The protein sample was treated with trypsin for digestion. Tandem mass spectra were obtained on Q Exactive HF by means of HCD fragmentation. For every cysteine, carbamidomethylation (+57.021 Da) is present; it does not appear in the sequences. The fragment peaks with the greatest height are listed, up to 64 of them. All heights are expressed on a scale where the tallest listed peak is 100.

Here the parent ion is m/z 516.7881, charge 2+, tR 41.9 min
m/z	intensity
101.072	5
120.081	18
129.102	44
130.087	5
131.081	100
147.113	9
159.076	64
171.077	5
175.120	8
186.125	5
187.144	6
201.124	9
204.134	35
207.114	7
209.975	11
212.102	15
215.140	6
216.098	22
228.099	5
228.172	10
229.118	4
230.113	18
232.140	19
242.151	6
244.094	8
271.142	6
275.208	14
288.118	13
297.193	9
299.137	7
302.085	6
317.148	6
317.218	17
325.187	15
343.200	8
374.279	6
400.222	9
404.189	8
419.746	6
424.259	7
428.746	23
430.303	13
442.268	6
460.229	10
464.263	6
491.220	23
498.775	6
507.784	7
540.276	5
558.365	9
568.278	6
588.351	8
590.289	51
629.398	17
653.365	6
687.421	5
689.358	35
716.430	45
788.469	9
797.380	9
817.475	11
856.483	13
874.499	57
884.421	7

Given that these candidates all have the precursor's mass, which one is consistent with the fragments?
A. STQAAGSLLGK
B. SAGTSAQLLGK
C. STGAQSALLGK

B, i.e. SAGTSAQLLGK. Matched b and y fragment ions: 6 for A, 12 for B and 6 for C.

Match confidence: 99%
Ions assigned: immonium Q (101.072); y1-H2O (129.102); y1-NH3 (130.087); a2 (131.081); y1 (147.113); b2 (159.076); y2-H2O (186.125); y2 (204.134); int(AGT-H2O) (212.102); b3 (216.098); int(AGT) (230.113); int(QL) (242.151); b4-H2O (299.137); b4 (317.148); y3 (317.218); int(SAQL) (400.222); y9-H2O^2 (428.746); y4 (430.303); y10-H2O^2 (464.263); precursor-H2O^2 (507.784); y5 (558.365); y6 (629.398); y7 (716.430); y8 (817.475); y9-H2O (856.483); y9 (874.499)